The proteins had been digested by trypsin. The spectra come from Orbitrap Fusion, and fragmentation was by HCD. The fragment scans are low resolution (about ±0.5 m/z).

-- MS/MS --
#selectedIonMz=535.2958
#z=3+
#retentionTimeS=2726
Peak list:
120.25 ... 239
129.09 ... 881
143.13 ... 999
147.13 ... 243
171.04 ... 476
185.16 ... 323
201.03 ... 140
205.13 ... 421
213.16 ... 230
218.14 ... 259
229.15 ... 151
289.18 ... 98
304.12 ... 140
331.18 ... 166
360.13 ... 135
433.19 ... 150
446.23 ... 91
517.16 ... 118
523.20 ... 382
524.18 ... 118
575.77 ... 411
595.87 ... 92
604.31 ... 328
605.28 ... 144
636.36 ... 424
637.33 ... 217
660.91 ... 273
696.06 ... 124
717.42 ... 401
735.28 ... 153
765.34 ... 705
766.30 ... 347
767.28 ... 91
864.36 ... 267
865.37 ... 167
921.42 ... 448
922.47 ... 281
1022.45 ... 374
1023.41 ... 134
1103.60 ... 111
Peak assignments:
143.13,a2
129.09,y1-18
171.04,b2
575.77,y11(2+)
717.42,y14(2+)
1022.45,y10
604.31,y6
660.91,y13(2+)
864.36,y8
218.14,y2
147.13,y1
865.37,y8 M+1
331.18,y3
735.28,y7
433.19,y8(2+)
605.28,y6 M+1
201.03,y2-17
1023.41,y10 M+1
517.16,y5
446.23,y4
First choice: GLLGIKGTEMSADIAK
Assignment confidence: high
Other contenders: none
Mods: none
Molecular formula: C69H122N18O23S
Backbone bonds with an ion: 12 of 15
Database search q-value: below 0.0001
Observed mass: 1602.866 Da
Order taken from the database: G1-L2, G4-I5, G7-T8